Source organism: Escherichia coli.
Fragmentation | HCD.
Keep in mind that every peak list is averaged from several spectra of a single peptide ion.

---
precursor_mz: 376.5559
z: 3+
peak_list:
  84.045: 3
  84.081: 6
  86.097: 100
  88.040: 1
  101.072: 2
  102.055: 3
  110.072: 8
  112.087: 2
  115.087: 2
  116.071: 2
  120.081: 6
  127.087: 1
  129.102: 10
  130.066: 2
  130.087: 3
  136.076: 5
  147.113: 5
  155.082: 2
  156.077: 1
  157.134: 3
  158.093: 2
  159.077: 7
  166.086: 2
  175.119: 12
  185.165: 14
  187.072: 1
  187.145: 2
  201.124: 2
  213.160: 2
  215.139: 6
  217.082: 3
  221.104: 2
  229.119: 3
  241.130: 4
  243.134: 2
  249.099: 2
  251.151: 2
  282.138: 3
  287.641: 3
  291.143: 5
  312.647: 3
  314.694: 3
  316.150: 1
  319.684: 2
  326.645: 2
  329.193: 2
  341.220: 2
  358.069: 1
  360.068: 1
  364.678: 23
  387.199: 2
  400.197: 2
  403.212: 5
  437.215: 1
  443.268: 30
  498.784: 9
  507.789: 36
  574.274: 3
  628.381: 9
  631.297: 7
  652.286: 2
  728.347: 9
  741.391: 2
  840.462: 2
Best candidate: IETRPGSIVR, firm
Molecular formula: C48H86N16O15 | Calculated monoisotopic mass: 1126.6459 Da | Intensity explained: 59% | Protein match: Small ribosomal subunit protein bS1 (rpsA, P0AG67) | Location: 16-25
Explained peaks: {"immonium E-H2O": 84.045, "immonium L/I": 86.097, "immonium E": 102.055, "immonium R-NH3": 112.087, "internal PG-CO": 127.087, "internal PG": 155.082, "y1-NH3": 158.093, "y1": 175.119, "internal IV-CO": 185.165, "internal SI": 201.124, "internal IV": 213.160, "a2": 215.139, "b2": 243.134, "y6++": 314.694, "internal ETR": 387.199, "y8++": 443.268, "y9-H2O++": 498.784, "y9++": 507.789, "y6": 628.381, "b7": 741.391}